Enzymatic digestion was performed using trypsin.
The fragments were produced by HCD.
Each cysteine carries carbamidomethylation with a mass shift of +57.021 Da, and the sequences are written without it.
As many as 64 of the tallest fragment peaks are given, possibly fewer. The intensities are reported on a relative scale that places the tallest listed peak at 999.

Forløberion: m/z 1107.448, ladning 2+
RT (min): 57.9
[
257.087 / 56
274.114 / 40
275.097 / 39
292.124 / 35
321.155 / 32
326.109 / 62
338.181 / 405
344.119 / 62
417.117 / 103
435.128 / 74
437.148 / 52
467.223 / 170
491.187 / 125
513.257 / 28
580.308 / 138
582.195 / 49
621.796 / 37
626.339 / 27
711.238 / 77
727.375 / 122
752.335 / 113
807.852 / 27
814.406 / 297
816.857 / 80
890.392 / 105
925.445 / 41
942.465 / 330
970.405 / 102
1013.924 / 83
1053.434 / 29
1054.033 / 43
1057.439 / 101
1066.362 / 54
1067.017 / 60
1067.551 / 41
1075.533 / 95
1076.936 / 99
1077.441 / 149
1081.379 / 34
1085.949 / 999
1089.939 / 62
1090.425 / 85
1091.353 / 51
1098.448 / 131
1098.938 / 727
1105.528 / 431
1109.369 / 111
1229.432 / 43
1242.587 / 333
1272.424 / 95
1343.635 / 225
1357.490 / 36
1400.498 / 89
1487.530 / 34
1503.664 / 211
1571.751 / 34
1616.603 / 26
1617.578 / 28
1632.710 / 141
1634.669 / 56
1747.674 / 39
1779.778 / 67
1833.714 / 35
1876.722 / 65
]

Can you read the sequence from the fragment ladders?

The precursor, m/z 1107.448 with charge state 2+, has neutral mass 2212.881 Da.

y series (read from the C-terminus; start 19.018, water plus a proton):
y2 338.181: +319.163 = a gap consistent with R + Y
y3 467.223: +129.042 = E
y4 580.308: +113.085 = L/I
y5 727.375: +147.067 = F
y6 814.406: +87.031 = S
y7 942.465: +128.059 = Q
y8 1105.528: +163.063 = Y
y9 1242.587: +137.059 = H
y10 1343.635: +101.048 = T
y11 1503.664: +160.029 = C(+57.02)
y12 1632.710: +129.046 = E
y13 1779.778: +147.068 = F
From the last y ion to the intact peptide (MH+): 434.11 = a stretch of undetermined residues

b ions: N-terminus first, starting mass one proton (1.007):
b ion 275.097: +274.090 = a gap consistent with C(+57.02) + N
b ion 435.128: +160.031 = C(+57.02)
b ion 582.195: +147.067 = F
b ion 711.238: +129.043 = E
b ion 1109.369: +398.131 = a stretch of undetermined residues
b ion 1400.498: +291.129 = a gap consistent with Q + Y
b ion 1487.530: +87.032 = S
b ion 1747.674: +260.144 = a gap consistent with F + L/I
b ion 1876.722: +129.048 = E
Step from the final b ion to the whole peptide (MH+ - H2O): 319.16 = a gap consistent with R + Y

That gives [274.090 Da]CFECTHYQSFLE[319.163 Da]; these steps do not settle the rest. L = Leu or Ile.

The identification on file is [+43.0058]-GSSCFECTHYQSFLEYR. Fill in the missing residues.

274.090 Da is [+43.0058]-GSS, whose residues add up to 274.091.
319.163 Da is YR, whose residues add up to 319.164.
The peptide's calculated mass is 2212.894 Da.

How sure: almost certain, 99%
Assignments: 1098.94 precursor-NH3^2+ | 1105.53 y8 | 338.18 y2 | 1242.59 y9 | 942.47 y7 | 814.41 y6 | 1343.64 y10 | 1503.66 y11 | 467.22 y3 | 1632.71 y12 | 580.31 y4 | 1098.45 precursor-H2O^2+ | 727.38 y5 | 752.34 y11^2+ | 1109.37 b9 | 890.39 y13^2+ | 417.12 b4-H2O | 970.41 y14^2+ | 1057.44 y16^2+ | 1400.50 b11 | 1013.92 y15^2+ | 816.86 y12^2+ | 711.24 b6 | 435.13 b4 | 1779.78 y13 | 1876.72 b15 | 257.09 b3-H2O | 437.15 internal CFE | 582.20 b5 | 925.45 y7-NH3 | 275.10 b3 | 1747.67 b14 | 621.80 y9^2+ | 1487.53 b12 | 1081.38 a9 | 321.16 y2-NH3 | 1617.58 b13-NH3 | 807.85 y12-H2O^2+